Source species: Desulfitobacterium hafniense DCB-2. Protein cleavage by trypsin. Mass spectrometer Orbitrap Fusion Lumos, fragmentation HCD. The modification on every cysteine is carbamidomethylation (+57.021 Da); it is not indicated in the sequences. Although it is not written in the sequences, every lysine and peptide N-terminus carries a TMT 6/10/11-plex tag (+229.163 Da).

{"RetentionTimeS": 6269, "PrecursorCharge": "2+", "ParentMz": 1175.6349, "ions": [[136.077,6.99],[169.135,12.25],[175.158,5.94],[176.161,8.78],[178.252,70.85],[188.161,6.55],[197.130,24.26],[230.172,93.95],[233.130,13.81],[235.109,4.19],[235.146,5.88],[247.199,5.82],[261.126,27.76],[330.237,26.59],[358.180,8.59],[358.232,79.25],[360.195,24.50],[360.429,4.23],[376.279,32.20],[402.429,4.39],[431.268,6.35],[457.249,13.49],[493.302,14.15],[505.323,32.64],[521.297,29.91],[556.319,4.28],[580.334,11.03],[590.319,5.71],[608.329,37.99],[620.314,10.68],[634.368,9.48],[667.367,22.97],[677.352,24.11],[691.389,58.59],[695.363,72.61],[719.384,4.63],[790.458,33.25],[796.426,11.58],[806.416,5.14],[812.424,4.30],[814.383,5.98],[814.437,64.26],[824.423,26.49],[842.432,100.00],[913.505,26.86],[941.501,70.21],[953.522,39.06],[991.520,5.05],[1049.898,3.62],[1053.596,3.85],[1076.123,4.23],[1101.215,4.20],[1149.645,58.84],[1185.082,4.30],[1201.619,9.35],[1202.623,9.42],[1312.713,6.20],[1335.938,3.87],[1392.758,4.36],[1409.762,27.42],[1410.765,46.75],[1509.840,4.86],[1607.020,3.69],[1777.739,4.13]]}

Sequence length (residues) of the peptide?
Length: 16 residues.

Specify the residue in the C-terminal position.
Lysine (K).

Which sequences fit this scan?
QYSSFVPYPVYVGEEK, very strong, 99%

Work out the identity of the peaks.
b5: 842.432
whole tag: 230.172
b1: 358.232
b4: 695.363
b6: 941.501
a5: 814.437
y8: 1149.645
y4: 691.389
y10 iso1: 1410.765
y6: 953.522
b3: 608.329
y5: 790.458
y2: 505.323
y1: 376.279
b2: 521.297
int PY: 261.126
y10: 1409.762
a6: 913.505
a1: 330.237
b5-H2O: 824.423
int VPY: 360.195
int VP: 197.130
b4-H2O: 677.352
a4: 667.367
a2: 493.302
int PY-CO: 233.130
int VPYP: 457.249
int VP-CO: 169.135
a3: 580.334
int PYPVY: 620.314
y3: 634.368
b8 iso1: 1202.623
b8: 1201.619
int PYP: 358.180
imm Y: 136.077
y9: 1312.713
b3-H2O: 590.319
int PYPVYV: 719.384
int SF: 235.109

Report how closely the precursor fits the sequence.
Theoretical m/z = 1175.6222, thus error = +10.8 ppm.